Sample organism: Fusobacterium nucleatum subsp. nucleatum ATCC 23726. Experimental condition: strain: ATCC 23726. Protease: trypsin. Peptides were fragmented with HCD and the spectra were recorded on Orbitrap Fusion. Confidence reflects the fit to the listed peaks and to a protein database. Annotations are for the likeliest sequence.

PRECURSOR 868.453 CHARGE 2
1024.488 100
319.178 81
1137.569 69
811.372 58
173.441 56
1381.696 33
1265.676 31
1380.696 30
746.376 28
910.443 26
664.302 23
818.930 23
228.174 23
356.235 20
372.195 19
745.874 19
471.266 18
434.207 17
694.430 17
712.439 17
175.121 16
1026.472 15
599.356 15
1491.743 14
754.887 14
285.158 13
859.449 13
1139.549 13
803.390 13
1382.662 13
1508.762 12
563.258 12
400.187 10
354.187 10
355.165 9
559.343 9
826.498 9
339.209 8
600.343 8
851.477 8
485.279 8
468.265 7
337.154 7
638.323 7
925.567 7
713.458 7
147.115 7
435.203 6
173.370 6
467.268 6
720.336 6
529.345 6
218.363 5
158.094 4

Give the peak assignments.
{"y1": 175.121, "y3": 319.178, "y4": 434.207, "y5": 563.258, "y6": 664.302, "y7": 811.372, "y8": 910.443, "y9": 1024.488, "y10": 1137.569, "y11": 1265.676, "y12": 1380.696, "y13": 1508.762, "y13++": 754.887, "y14++": 818.930, "b2": 228.174, "b3": 356.235, "b4": 471.266, "b5": 599.356, "b6": 712.439, "b7": 826.498, "b8": 925.567, "y1-NH3": 158.094, "y13-NH3": 1491.743, "y13-H2O++": 745.874, "y13-NH3++": 746.376, "b3-NH3": 339.209, "b6-H2O": 694.430, "KQD internal": 372.195, "QDKI internal": 485.279, "y12 isotope": 1381.696}

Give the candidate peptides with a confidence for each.
  VKQDKINVFTEDGSR	secure, 99%